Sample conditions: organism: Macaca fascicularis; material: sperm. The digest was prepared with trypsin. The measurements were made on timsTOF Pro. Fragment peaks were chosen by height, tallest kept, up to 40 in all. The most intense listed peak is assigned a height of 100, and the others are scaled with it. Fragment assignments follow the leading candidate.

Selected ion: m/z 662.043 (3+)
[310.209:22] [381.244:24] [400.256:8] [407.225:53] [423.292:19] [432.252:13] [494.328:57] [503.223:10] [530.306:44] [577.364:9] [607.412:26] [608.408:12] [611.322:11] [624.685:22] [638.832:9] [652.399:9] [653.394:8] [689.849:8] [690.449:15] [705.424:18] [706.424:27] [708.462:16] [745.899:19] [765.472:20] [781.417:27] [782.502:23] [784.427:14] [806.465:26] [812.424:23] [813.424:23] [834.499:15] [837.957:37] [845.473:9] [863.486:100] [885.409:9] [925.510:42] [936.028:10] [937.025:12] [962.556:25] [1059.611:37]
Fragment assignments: 310.209 = b3 | 381.244 = b4 | 494.328 = b5 | 745.899 = y14 2+ | 837.957 = y16 2+ | 936.028 = y18 2+ | 962.556 = b10
Possible peptides:
- LPVALDPGAKISVIVETVY 80%
- something else 20%
Precursor neutral mass: 1983.107 Da